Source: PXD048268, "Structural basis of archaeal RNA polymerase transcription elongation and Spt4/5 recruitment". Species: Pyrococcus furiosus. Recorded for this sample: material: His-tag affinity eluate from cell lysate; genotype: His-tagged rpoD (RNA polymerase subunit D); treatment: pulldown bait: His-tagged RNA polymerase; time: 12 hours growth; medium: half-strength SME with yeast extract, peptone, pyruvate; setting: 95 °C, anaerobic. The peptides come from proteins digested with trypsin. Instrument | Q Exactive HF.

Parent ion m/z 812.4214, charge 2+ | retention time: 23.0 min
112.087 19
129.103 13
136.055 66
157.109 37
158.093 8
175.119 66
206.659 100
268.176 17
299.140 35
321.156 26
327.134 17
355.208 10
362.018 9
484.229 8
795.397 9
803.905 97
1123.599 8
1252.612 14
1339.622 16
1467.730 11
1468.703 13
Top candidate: RKSPTAGVYYYYR
Posterior probability: 0.90
Other contenders: none
Modified residues: none
Elemental formula: C76H110N20O20
Precursor error: +4.8 ppm
Intensity explained: 63%
Bond coverage: 5 of 12
Measured neutral mass: 1622.828 Da
Residues the ladder does not order: P4-Y10
Fragment assignments:
112.087,R-NH3 immonium
157.109,y1-H2O+
158.093,y1-NH3+
175.119,y1+
268.176,b2-NH3+
299.140,internal-YY-CO
321.156,y2-NH3+
327.134,internal-YY
355.208,b3-NH3+
803.905,p-NH3++
1123.599,b10+
1252.612,y10+
1339.622,y11+
1467.730,y12+